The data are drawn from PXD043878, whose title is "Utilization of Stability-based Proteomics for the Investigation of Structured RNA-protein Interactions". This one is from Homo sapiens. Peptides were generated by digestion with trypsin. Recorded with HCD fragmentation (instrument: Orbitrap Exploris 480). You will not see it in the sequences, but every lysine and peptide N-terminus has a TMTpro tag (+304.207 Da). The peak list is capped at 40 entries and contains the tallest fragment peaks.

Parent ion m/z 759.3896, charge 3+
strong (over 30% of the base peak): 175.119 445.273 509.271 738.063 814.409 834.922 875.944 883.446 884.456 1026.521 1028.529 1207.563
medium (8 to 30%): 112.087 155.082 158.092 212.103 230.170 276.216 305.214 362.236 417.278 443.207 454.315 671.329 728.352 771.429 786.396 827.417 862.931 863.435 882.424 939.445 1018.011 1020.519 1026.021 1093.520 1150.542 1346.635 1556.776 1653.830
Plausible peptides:
1) GM[Oxidation]PPPLRGGPGGPGGPGGPMGR 90%
Modified residues: oxidation on M2; Calculated monoisotopic mass: 2275.1639 Da; Share of listed intensity explained: 56%; Bond coverage: 10 of 21; Protein: RNA-binding protein EWS (EWSR1, Q01844); Residues: 465-486; Organism: Homo sapiens; Neutral mass: 2275.147 Da; Residues whose order the peaks leave open: P3-R7, P10-G11, P13-G14, P16-G21
Annotated peaks: 175.12: y1; 671.33: y7; 728.35: y8; 882.42: y10; 939.45: y11; 1093.52: y13; 1150.54: y14; 1207.56: y15; 884.46: y20++; 362.24: b1; 509.27: b2; 158.09: y1-NH3; 443.21: y4-NH3; 1346.64: y16-NH3; 1556.78: y18-NH3; 1653.83: y19-NH3; 827.42: y19-NH3++; 875.94: y20-NH3++; 445.27: b2-CH4SO; 738.06: prec-CH4SO+++; 155.08: internal GP; 212.10: internal GGP; 112.09: Imm-R-NH3; 305.21: whole tag